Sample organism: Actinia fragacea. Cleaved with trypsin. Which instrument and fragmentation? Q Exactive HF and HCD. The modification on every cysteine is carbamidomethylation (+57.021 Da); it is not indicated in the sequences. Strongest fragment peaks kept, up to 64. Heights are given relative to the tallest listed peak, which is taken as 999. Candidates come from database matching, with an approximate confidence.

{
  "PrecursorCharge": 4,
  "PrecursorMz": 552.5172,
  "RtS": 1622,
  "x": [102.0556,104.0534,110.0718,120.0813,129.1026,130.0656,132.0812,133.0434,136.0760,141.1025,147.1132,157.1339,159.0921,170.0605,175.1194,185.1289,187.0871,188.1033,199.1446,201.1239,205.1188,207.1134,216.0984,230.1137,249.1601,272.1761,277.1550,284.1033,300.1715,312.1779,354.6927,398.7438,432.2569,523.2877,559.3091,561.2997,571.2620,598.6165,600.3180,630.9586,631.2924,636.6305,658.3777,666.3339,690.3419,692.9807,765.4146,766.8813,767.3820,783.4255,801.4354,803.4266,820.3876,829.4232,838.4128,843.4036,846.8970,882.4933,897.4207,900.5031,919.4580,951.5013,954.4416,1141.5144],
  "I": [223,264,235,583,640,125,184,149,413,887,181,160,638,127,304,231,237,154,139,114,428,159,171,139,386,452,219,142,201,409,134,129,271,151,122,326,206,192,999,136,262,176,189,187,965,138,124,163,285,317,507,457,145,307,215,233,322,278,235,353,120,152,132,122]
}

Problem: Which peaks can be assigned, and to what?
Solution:
175.1194	y1 +R
432.2569	y4 +GTV
561.2997	y5 +E
690.3419	y6 +E
803.4266	y7 +I
523.2877	y9(2+) +NK
766.8813	y13(2+)
846.8970	y14(2+) +C
897.4207	y15(2+) +T
598.6165	y15(3+)
954.4416	y16(2+) +N
636.6305	y16(3+)
300.1715	b2 +LW
272.1761	a2
102.0556	immonium E
133.0434	immonium C(cam)
159.0921	immonium W
767.3820	y13(2+) 13C

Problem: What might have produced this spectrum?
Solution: LWNTCDEKDNKIEEGTVR [very high, 99%]

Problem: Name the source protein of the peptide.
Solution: DBH-like monooxygenase protein 1 homolog (LOC116309060, A0A6P8J5S0, Actinia tenebrosa), residues 101 to 118.

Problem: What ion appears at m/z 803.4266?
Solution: Ion: y7. m/z: 803.4266. Corresponds to the last 7 residues (IEEGTVR), charge 1+.

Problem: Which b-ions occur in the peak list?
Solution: b2.

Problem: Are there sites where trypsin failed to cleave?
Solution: The count is 2, after K8 and K11.